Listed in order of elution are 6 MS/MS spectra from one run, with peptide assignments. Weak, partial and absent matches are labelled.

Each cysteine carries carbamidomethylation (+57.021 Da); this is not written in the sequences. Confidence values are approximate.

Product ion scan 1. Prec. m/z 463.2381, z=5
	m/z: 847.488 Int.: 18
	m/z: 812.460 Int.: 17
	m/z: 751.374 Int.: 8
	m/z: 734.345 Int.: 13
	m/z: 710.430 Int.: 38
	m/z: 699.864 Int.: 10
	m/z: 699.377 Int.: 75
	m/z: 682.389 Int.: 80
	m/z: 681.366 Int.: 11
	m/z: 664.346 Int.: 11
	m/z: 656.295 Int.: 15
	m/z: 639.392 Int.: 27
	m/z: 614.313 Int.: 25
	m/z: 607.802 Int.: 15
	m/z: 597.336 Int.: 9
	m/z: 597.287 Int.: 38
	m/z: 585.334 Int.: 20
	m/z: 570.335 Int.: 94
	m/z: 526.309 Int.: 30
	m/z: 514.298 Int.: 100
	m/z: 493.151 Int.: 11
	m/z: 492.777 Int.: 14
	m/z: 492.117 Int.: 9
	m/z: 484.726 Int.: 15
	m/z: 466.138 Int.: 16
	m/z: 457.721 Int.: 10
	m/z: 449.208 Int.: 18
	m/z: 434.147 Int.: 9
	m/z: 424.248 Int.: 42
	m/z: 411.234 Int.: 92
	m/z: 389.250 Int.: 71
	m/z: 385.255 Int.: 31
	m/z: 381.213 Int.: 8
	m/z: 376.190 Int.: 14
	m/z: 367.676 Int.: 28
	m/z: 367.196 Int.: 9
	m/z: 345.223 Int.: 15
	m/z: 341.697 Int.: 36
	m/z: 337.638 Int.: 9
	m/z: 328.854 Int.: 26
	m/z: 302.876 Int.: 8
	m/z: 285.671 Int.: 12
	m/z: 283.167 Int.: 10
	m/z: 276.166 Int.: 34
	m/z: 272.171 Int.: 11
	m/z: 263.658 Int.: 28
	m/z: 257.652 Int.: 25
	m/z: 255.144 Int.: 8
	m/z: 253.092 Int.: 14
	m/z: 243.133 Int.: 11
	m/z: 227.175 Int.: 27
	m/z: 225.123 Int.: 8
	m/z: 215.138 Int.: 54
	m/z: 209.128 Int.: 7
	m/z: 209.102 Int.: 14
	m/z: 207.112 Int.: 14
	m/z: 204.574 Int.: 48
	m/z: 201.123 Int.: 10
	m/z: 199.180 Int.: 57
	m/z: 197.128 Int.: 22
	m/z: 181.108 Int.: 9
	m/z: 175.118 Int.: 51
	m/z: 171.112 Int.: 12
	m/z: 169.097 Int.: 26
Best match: (+26.02)-KSGVTDHYALDDHHALHLTR
Match confidence: high, 85%
Close rivals: another sequence or form, very low, 15%
Interpreted peaks: 175.118 y1, 225.123 b2-NH3, 255.144 y4-NH3(2+), 263.658 y4(2+), 276.166 y2, 283.167 y7(3+), 328.854 y8(3+), 367.196 y9(3+), 367.676 b7-NH3(2+), 376.190 b7(2+), 381.213 b4-NH3, 389.250 y3, 424.248 y7(2+), 449.208 b8-NH3(2+), 457.721 b8(2+), 484.726 b9-NH3(2+), 492.777 y8(2+), 526.309 y4, 597.287 b6-NH3, 607.802 y10(2+), 614.313 b6, 639.392 y5, 656.295 b12-NH3(2+), 664.346 y11(2+), 699.864 y12(2+), 710.430 y6, 734.345 b7-NH3, 751.374 b7, 847.488 y7

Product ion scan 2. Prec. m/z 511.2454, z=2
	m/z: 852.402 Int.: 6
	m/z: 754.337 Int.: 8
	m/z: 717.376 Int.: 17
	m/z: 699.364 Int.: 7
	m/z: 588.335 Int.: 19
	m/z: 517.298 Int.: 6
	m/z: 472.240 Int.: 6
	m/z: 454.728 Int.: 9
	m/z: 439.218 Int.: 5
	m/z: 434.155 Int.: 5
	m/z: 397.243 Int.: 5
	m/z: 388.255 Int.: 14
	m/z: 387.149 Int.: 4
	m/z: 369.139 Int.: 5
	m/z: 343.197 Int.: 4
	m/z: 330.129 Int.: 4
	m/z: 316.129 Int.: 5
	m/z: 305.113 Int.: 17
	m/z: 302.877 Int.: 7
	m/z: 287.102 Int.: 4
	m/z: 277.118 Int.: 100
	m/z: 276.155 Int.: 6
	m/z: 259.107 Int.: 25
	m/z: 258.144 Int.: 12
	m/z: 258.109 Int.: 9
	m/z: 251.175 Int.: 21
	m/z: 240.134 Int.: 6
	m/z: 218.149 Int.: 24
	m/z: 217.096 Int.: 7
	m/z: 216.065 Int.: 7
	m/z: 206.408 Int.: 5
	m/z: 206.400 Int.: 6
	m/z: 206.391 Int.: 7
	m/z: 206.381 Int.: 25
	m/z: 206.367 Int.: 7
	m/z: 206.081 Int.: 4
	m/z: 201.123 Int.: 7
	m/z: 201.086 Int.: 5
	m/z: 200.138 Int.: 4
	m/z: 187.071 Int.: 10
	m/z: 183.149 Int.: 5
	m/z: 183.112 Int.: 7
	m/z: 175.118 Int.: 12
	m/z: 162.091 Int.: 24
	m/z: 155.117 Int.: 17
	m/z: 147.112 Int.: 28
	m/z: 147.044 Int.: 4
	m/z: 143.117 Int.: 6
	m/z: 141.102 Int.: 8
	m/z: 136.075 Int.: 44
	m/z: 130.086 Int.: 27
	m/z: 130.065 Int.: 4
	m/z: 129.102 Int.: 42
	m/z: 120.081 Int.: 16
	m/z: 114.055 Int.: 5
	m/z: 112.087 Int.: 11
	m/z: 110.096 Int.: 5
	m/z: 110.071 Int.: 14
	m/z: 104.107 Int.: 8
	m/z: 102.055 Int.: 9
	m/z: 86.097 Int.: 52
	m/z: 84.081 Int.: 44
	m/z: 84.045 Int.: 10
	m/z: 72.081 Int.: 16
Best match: (+26.02)-DYEAEGIAK
Match confidence: moderate, 80%
Close rivals: another sequence or form, very low, 20%
Interpreted peaks: 84.045 E-H2O immonium, 84.081 K-NH3 immonium, 86.097 L/I immonium, 102.055 E immonium, 114.055 a1, 129.102 y1-H2O, 130.086 y1-NH3, 136.075 Y immonium, 147.112 y1, 187.071 int(EG), 200.138 y2-H2O, 201.086 int(EA), 201.123 y2-NH3, 218.149 y2, 258.109 int(AEG), 277.118 a2, 287.102 b2-H2O, 305.113 b2, 330.129 int(EAE), 387.149 int(EAEG), 388.255 y4, 434.155 b3, 517.298 y5, 588.335 y6, 699.364 y7-H2O, 717.376 y7

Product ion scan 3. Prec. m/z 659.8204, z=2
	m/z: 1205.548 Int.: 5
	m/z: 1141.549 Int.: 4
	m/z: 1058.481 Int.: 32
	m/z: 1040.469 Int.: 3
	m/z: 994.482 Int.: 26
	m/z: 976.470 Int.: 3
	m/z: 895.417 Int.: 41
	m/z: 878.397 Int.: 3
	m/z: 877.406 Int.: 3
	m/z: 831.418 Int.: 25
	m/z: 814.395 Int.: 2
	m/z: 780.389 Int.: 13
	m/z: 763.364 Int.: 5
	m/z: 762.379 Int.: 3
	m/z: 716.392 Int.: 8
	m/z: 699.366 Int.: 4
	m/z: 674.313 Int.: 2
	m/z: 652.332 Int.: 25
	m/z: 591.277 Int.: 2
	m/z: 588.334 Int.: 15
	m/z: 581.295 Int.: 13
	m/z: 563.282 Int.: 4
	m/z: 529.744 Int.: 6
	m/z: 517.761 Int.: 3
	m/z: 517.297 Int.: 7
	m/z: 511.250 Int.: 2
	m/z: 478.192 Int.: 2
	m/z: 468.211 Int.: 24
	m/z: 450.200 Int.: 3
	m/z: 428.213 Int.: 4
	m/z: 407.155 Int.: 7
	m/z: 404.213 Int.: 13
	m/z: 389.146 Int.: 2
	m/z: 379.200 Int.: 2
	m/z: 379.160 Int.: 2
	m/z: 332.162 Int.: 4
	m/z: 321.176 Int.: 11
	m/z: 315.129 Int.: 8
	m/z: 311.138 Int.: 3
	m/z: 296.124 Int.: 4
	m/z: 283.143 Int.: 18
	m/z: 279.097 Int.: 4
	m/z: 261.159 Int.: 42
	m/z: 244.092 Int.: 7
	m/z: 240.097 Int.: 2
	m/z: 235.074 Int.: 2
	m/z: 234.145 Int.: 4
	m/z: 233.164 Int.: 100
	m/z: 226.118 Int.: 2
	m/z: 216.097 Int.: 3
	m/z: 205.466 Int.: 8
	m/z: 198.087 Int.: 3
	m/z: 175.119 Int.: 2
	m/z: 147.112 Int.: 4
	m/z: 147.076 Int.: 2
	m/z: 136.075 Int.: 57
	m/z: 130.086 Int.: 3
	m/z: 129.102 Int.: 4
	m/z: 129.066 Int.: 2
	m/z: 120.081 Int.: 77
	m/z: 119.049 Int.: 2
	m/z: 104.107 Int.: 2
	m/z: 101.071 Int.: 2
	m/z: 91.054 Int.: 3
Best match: IFYN(+0.98)QAIM(+15.99)SSK
Match confidence: very high, 99%
Close rivals: none found
Formula: C59H91N13O19S
Interpreted peaks: 101.071 Q immonium, 120.081 F immonium, 129.102 y1-H2O, 130.086 y1-NH3, 136.075 Y immonium, 147.112 y1, 216.097 int(N(+0.98)Q-CO), 233.164 a2, 234.145 y2, 235.074 int(M(+15.99)S), 244.092 int(N(+0.98)Q), 261.159 b2, 279.097 int(YN(+0.98)), 283.143 int(FY-CO), 311.138 int(FY), 315.129 int(N(+0.98)QA), 321.176 y3, 332.162 int(AIM(+15.99)), 404.213 y4-CH4SO, 407.155 int(YN(+0.98)Q), 428.213 int(N(+0.98)QAI), 450.200 y4-H2O, 468.211 y4, 478.192 int(YN(+0.98)QA), 517.297 y5-CH4SO, 529.744 y9(2+), 563.282 y5-H2O, 581.295 y5, 588.334 y6-CH4SO, 652.332 y6, 716.392 y7-CH4SO, 762.379 y7-H2O, 763.364 y7-NH3, 780.389 y7, 831.418 y8-CH4SO, 877.406 y8-H2O, 878.397 y8-NH3, 895.417 y8, 994.482 y9-CH4SO, 1040.469 y9-H2O, 1058.481 y9, 1141.549 y10-CH4SO, 1205.548 y10

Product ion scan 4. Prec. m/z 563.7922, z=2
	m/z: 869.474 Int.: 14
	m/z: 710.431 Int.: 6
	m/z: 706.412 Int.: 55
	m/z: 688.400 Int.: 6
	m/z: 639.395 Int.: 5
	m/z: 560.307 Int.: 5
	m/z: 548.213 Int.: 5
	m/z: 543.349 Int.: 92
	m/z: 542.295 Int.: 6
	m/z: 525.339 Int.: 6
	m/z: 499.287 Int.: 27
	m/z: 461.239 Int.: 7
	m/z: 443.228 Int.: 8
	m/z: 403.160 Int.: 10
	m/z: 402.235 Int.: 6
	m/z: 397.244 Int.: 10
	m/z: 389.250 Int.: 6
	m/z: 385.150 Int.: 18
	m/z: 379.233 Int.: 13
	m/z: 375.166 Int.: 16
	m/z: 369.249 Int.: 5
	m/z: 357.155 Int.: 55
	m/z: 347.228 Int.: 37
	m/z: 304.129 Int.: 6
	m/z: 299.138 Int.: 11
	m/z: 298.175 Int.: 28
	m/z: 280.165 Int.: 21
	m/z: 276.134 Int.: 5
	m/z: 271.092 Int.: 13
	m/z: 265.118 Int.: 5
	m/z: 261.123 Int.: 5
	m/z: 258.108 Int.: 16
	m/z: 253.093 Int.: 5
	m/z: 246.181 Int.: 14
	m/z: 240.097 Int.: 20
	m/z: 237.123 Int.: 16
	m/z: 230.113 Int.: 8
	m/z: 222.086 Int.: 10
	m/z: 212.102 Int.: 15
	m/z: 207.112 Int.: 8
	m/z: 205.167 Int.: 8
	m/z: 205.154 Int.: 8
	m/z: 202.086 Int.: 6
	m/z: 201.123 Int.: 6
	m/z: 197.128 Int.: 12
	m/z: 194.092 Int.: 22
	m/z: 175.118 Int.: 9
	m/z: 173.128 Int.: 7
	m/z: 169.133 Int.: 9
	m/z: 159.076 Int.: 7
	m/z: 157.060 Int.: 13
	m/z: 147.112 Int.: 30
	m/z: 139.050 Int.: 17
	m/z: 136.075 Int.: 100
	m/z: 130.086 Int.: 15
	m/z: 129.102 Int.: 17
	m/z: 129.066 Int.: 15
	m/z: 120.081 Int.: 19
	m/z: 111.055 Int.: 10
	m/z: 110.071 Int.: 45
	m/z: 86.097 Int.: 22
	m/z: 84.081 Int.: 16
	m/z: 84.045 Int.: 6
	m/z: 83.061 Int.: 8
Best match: (+42.01)-GGTYYPVTVK
Match confidence: high, 85%
Close rivals: another sequence or form, very low, 15%
Formula: C53H79N11O16
Interpreted peaks: 84.081 K-NH3 immonium, 129.066 a2, 129.102 y1-H2O, 130.086 y1-NH3, 136.075 Y immonium, 139.050 b2-H2O, 147.112 y1, 157.060 b2, 159.076 int(GT), 169.133 int(PV-CO), 173.128 int(VT-CO), 197.128 int(PV), 201.123 int(VT), 230.113 a3, 237.123 int(TY-CO), 240.097 b3-H2O, 246.181 y2, 258.108 b3, 261.123 int(YP), 265.118 int(TY), 280.165 int(PVT-H2O), 298.175 int(PVT), 347.228 y3, 397.244 int(PVTV), 403.160 b4-H2O, 461.239 int(YPVT), 525.339 y5-H2O, 543.349 y5, 688.400 y6-H2O, 706.412 y6, 869.474 y7

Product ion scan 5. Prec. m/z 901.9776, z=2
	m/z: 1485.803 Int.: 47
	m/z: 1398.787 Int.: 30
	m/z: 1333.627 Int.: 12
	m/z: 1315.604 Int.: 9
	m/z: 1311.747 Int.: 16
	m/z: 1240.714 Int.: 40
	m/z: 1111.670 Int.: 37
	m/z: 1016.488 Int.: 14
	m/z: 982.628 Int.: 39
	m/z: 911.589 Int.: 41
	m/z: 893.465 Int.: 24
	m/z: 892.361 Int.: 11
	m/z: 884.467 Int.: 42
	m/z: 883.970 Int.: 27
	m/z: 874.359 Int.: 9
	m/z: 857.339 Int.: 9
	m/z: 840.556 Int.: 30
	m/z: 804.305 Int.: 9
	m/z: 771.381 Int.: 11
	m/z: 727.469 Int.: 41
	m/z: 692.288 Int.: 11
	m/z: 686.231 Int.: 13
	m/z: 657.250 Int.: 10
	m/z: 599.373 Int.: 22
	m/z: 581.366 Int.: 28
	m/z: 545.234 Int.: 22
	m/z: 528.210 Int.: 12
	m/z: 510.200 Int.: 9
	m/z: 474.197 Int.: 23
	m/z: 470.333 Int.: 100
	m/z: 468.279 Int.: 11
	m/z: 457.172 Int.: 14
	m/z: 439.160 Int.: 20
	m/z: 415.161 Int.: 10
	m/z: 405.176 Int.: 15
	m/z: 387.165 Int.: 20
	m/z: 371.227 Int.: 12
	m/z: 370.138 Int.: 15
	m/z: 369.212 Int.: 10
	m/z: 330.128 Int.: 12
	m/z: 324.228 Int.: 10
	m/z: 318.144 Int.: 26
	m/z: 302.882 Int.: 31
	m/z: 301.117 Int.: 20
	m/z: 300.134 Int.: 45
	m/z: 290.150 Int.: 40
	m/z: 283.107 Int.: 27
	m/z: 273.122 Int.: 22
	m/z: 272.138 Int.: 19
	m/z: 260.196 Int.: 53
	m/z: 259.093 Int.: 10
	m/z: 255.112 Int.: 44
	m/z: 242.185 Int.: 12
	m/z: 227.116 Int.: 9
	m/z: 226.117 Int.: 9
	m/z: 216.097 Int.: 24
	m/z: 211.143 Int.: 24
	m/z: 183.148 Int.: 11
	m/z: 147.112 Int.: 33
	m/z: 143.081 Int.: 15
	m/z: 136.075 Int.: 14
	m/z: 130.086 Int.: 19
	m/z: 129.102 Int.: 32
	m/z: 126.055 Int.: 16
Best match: (+42.01)-QFSSAEEAALKEPIIK
Match confidence: low, 50%
Close rivals: another sequence or form, low, 50%
Interpreted peaks: 129.102 y1-H2O, 130.086 y1-NH3, 143.081 a1, 147.112 y1, 183.148 int(PI-CO), 211.143 int(PI), 242.185 y2-H2O, 259.093 int(EE), 260.196 y2, 290.150 a2, 300.134 b2-H2O, 301.117 b2-NH3, 318.144 b2, 324.228 int(PII), 330.128 int(AEE), 371.227 int(LKE), 387.165 b3-H2O, 405.176 b3, 468.279 int(LKEP), 470.333 y4, 474.197 b4-H2O, 545.234 b5-H2O, 581.366 y5-H2O, 599.373 y5, 692.288 b6, 727.469 y6, 804.305 b7-NH3, 840.556 y7, 874.359 b8-H2O, 892.361 b8, 893.465 precursor-NH3(2+), 911.589 y8, 982.628 y9, 1111.670 y10, 1240.714 y11, 1311.747 y12, 1315.604 b12-H2O, 1333.627 b12, 1398.787 y13, 1485.803 y14

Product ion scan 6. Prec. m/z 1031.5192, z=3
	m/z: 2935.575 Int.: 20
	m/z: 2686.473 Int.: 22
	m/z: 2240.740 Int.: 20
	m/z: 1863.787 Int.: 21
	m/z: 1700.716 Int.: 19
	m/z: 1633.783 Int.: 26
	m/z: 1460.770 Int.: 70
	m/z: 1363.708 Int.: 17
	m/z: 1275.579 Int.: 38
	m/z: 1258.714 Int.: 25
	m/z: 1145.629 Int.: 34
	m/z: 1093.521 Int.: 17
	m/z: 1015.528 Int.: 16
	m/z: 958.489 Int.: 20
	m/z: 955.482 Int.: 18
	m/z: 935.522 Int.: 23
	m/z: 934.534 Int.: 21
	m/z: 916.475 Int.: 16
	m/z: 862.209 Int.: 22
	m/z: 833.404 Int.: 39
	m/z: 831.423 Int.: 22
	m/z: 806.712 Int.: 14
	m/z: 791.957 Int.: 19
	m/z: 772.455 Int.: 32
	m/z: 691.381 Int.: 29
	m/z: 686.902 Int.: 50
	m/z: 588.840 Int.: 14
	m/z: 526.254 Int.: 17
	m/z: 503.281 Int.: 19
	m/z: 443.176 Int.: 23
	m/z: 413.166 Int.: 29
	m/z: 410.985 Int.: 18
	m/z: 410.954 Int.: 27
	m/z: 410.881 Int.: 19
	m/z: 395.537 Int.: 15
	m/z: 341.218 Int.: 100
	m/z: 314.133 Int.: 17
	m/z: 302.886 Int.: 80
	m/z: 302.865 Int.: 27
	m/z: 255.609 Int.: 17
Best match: KM(+15.99)DVTIEPSEEPLFPADELYGIVGAN(+0.98)LK
Match confidence: moderate, 75%
Close rivals: another sequence or form, very low, 25%
Interpreted peaks: 314.133 int(EPS), 341.218 int(IVGA), 413.166 int(PADE), 443.176 int(EPSE), 503.281 y5, 526.254 int(PADEL), 772.455 y8, 833.404 b7, 935.522 y9, 1275.579 b11, 1363.708 y13, 1460.770 y14

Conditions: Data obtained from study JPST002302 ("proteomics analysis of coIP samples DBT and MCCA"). The sample comes from Mus musculus. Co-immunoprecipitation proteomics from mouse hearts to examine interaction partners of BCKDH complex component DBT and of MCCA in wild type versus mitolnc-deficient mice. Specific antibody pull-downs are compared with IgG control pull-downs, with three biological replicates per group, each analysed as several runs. The sample: treatment: anti-MCCA antibody pull-down. The proteins underwent trypsin digestion. Mass spectrometer Q Exactive, fragmentation HCD.